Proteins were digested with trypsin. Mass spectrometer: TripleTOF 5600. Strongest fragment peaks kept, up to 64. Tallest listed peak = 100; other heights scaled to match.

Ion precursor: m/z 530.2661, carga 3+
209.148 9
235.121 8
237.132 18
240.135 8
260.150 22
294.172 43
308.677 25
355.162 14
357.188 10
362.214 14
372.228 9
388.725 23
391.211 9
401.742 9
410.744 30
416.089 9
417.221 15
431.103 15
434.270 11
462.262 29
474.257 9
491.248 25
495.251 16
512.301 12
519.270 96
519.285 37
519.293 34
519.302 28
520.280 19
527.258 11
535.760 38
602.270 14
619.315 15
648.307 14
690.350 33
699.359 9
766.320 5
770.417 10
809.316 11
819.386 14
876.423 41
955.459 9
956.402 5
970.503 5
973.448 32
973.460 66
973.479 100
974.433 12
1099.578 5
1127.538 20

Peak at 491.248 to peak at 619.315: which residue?
Subtraction gives 128.067, which matches the residue mass of glutamine (Q) (128.059).

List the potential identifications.
#1 RHPAGPPGEAQEGSAK | 99%

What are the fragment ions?
* 260.150 = b5(2+)
* 294.172 = b2
* 308.677 = b6(2+)
* 362.214 = y4
* 434.270 = a4
* 462.262 = b4
* 491.248 = y5
* 519.285 = b5
* 527.258 = y11-NH3(2+)
* 535.760 = y11(2+)
* 602.270 = y6-NH3
* 619.315 = y6
* 648.307 = y14(2+)
* 690.350 = y7
* 770.417 = b8
* 819.386 = y8
* 876.423 = y9
* 955.459 = y10-H2O
* 970.503 = b10
* 973.460 = y10
* 1127.538 = y12

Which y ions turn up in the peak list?
y4, y5, y6, y7, y8, y9, y10, y11, y12 and y14.